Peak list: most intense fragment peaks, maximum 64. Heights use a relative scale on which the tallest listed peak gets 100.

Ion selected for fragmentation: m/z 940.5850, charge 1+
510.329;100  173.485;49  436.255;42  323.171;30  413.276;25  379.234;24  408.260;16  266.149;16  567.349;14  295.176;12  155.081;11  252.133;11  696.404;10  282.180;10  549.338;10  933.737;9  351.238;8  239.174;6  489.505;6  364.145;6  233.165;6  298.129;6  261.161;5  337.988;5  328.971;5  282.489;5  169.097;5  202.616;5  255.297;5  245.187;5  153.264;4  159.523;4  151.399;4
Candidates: {"FLIGPPALL": 0.99}
Mods: none | Elemental formula: C48H77N9O10 | Calculated mass: 939.5793 Da | Precursor mass error: -1.7 ppm | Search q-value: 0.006
Assignments:
510.329;100(y5)  173.485;49(?)  436.255;42(?)  323.171;30(int(GPPA))  413.276;25(y4)  379.234;24(int(PPAL))  408.260;16(?)  266.149;16(int(PPA))  567.349;14(y6)  295.176;12(?)  155.081;11(?)  252.133;11(int(GPP))  696.404;10(b7)  282.180;10(int(PAL))  549.338;10(?)  933.737;9(?)  351.238;8(?)  239.174;6(?)  489.505;6(?)  364.145;6(?)  233.165;6(a2)  298.129;6(?)  261.161;5(b2)  337.988;5(?)  328.971;5(?)  282.489;5(?)  169.097;5(?)  202.616;5(?)  255.297;5(?)  245.187;5(y2)  153.264;4(?)  159.523;4(?)  151.399;4(?)

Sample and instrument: The biological material was derived from Homo sapiens. The sample: run type: fraction series; strain: SK-N-MC expressing HLA-A*02:01; material: cells; health: Ewing sarcoma; treatment: untreated; extract: HLA class I peptides (bb7.2 immunoprecipitation); fraction: 4. The peptides were not produced by a protease digestion step. Instrument used: Orbitrap Fusion.